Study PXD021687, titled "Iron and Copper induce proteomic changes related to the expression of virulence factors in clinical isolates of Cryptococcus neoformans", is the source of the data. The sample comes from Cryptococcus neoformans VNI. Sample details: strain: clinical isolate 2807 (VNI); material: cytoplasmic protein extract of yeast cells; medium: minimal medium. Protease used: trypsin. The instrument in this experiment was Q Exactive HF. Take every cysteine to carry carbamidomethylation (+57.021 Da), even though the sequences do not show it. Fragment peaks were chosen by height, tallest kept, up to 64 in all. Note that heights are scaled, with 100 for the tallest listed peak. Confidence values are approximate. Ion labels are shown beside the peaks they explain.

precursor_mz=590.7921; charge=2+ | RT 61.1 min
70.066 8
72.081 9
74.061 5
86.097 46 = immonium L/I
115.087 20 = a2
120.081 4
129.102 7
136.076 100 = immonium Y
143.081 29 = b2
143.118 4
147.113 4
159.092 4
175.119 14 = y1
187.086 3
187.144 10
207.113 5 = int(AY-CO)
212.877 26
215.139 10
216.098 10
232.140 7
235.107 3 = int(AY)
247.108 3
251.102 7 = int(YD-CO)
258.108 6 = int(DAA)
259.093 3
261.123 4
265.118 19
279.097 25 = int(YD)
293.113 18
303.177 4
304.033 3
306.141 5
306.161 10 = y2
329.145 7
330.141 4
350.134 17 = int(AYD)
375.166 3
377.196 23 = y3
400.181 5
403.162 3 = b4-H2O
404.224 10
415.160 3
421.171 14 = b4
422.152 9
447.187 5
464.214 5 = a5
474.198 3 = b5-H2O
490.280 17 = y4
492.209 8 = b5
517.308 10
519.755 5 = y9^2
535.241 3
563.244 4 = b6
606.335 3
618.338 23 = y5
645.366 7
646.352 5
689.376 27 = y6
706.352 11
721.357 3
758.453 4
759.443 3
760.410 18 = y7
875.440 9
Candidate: AAYDAAQLAMR
Probability correct: 0.99
Calculated mass: 1179.5706 Da
Mass error: -0.8 ppm
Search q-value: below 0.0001
Source protein: DNA-binding protein (CNAG_00935, J9VRE8)
Observed mass: 1179.570 Da
Residues whose order the peaks leave open: Y3-D4